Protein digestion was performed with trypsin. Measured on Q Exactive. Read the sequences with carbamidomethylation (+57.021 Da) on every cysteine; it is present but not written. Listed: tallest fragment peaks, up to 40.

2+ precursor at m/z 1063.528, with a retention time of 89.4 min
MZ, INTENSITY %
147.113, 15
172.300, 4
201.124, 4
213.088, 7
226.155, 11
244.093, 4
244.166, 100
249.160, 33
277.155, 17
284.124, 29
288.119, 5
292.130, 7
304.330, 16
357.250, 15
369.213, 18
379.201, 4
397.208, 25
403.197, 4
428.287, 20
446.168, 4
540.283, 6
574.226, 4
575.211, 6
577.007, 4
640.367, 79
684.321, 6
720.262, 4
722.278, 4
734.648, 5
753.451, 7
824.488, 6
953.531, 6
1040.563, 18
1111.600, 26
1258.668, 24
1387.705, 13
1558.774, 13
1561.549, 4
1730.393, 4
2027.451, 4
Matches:
- YLSGFGNEFASEALPDALPK	confident
Chemical formula: C98H144N22O31
Explained intensity: 84%
Precursor neutral mass: 2125.041 Da
Annotation: y1 (147.113); int(LS) (201.124); int(PD) (213.088); y2-H2O (226.155); int(NE) (244.093); y2 (244.166); a2 (249.160); b2 (277.155); int(PDA) (284.124); int(ASE) (288.119); int(SGF) (292.130); y3 (357.250); int(ALPD) (397.208); b4-H2O (403.197); y4 (428.287); y6 (640.367); y7 (753.451); y8 (824.488); y9 (953.531); y10 (1040.563); y11 (1111.600); y12 (1258.668); y13 (1387.705); y15 (1558.774)